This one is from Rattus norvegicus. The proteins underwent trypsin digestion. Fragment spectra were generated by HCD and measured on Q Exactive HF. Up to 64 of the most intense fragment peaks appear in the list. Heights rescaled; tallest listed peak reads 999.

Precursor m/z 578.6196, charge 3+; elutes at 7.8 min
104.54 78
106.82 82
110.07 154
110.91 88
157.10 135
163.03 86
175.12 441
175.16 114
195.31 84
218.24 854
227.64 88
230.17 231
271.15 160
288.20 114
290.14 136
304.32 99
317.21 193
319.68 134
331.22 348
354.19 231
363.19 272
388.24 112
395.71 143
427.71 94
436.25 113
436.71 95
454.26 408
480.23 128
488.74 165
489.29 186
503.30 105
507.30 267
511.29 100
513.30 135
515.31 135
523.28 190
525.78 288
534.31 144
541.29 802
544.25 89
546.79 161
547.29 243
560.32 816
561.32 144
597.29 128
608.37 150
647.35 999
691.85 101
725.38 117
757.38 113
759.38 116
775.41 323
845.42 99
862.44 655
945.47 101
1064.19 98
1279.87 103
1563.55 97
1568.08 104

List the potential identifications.
[TMT6plex]-SHSPSM[Oxidation]SQSGSQLR, 0.99

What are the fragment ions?
110.07: immonium H; 175.12: y1; 227.64: b2^2; 230.17: intact tag; 271.15: b3^2; 288.20: y2; 317.21: b1; 319.68: b4^2; 354.19: b5-H2O^2; 363.19: b5^2; 427.71: b6-H2O^2; 436.25: b2-H2O; 436.71: b6^2; 454.26: b2; 480.23: b7^2; 503.30: y4; 513.30: a3; 523.28: b3-H2O; 541.29: b3; 544.25: b8^2; 560.32: y5; 597.29: y11^2; 647.35: y6; 725.38: b5; 757.38: y7-H2O; 775.41: y7; 845.42: y8-NH3; 862.44: y8

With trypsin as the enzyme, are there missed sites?
Missed cleavages: none.

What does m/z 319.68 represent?
m/z 319.68 = b4^2; the first 4 residues (SHSP), charge 2+.

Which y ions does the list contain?
y1, y2, y4, y5, y6, y7, y8 and y11.